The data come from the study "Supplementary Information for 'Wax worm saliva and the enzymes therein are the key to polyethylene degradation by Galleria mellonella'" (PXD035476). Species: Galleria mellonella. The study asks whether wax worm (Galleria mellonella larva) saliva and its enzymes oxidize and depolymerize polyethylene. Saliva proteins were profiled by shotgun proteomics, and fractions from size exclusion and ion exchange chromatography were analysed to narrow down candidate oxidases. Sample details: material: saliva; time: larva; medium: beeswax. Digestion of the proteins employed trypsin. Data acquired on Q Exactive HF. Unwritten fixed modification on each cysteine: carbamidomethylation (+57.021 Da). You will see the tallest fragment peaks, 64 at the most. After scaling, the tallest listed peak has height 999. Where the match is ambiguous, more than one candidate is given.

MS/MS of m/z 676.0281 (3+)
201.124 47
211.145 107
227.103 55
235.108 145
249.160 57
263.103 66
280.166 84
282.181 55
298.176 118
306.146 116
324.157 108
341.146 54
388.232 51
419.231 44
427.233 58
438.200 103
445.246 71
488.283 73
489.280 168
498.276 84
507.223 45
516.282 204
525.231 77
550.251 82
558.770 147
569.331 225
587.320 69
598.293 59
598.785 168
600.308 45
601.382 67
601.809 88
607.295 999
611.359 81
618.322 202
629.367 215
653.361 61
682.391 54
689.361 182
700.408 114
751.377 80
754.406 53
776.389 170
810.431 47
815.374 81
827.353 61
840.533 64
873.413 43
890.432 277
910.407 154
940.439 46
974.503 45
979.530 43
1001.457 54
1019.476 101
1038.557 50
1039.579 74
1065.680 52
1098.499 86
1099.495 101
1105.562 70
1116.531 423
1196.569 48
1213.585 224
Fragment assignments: y3 (388.232); y4 (489.280); y5 (618.322); y6 (689.361); y7 (776.389); y8 (890.432); y9 (1019.476); y10 (1116.531); y10²⁺ (558.770); y11 (1213.585); y11²⁺ (607.295); b3 (282.181); b6 (629.367); b7 (700.408); y5-H2O (600.308); y8-NH3 (873.413); y10-NH3 (1099.495); y10-NH3²⁺ (550.251); y11-H2O²⁺ (598.293); y11-NH3²⁺ (598.785); b6-H2O (611.359); b7-H2O (682.391); int. IS (201.124); int. PI (211.145); int. PE (227.103); int. SF (235.108); int. PIS-H2O (280.166); int. PIS (298.176); int. SFA (306.146); int. PPE (324.157); int. PEN (341.146); int. ISFA (419.231); int. PPEN (438.200); int. PISF (445.246); int. PISFA (516.282); int. PPENS (525.231)
ID: IAPISFALPPENSAETVNR
ID confidence: firm, 99%
Mods: none
Monoisotopic mass: 2025.0531 Da
Bond coverage: 12 of 18
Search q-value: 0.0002
Taxon: Galleria mellonella
Measured neutral mass: 2025.062 Da
Residues the ladder does not order: I1-P3, I4-F6, V17-R19